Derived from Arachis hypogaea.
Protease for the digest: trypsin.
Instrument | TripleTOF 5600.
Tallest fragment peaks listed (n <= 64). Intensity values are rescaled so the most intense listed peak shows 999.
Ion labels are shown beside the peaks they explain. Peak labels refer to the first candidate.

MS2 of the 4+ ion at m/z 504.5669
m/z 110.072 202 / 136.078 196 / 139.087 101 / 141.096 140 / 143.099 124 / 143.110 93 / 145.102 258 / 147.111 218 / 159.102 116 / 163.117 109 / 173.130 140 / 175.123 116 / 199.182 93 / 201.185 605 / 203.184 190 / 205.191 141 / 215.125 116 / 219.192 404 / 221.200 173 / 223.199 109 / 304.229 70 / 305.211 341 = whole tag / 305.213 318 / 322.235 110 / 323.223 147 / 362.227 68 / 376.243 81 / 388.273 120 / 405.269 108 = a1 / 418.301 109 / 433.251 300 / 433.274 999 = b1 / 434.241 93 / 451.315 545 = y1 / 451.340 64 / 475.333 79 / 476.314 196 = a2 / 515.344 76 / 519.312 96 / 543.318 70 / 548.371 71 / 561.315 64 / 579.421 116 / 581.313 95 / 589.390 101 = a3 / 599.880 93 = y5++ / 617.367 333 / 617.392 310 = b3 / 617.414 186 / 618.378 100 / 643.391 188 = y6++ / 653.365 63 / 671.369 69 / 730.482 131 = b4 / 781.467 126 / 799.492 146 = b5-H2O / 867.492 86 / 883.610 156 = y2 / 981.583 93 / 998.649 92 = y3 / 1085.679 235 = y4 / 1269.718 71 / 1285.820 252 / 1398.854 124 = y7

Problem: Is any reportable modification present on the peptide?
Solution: Yes (an iTRAQ 8-plex tag on the N-terminus, an iTRAQ 8-plex tag on K9 and an iTRAQ 8-plex tag on K10).

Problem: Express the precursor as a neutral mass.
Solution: Multiplying (m/z − 1.00728) by 4 gives a neutral mass of 2014.238 Da.

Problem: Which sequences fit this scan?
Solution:
1) (+304.21)-QALISLSDK(+304.21)K(+304.21) [very strong, 99%]